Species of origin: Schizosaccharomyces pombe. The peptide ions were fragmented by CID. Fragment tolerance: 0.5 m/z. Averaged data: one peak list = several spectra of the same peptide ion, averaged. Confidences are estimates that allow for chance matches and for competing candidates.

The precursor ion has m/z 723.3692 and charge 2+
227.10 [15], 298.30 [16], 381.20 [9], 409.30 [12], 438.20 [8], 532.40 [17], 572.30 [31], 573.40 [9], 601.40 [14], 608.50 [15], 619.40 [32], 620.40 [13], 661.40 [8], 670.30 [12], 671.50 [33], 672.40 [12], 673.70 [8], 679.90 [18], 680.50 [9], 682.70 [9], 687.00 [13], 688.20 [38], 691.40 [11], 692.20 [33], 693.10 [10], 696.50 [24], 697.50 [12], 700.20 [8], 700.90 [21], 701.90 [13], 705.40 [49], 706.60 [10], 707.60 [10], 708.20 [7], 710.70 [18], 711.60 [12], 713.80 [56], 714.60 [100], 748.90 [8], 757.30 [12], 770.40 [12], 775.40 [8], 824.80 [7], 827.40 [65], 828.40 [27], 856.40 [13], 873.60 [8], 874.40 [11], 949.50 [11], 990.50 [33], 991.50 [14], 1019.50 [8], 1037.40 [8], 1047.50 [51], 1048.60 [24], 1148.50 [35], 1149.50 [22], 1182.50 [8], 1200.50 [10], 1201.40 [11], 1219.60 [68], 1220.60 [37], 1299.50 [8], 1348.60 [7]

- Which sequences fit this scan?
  {"PEATGYGVVYYVK": "99%"}

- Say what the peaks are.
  {"b2": 227.10, "b4-H2O": 381.20, "y3": 409.30, "b5-H2O": 438.20, "y4": 572.30, "y4 13C": 573.40, "b6": 619.40, "b6 13C": 620.40, "y5": 671.50, "y5 13C": 672.40, "p-H2O 2+": 714.60, "b8-H2O": 757.30, "y6": 770.40, "b8": 775.40, "y7": 827.40, "y7 13C": 828.40, "b9-H2O": 856.40, "b9": 874.40, "y8": 990.50, "y8 13C": 991.50, "b10-H2O": 1019.50, "b10": 1037.40, "y9": 1047.50, "y9 13C": 1048.60, "y10": 1148.50, "y10 13C": 1149.50, "b11-H2O": 1182.50, "b11": 1200.50, "y11": 1219.60, "y11 13C": 1220.60, "b12": 1299.50, "y12": 1348.60}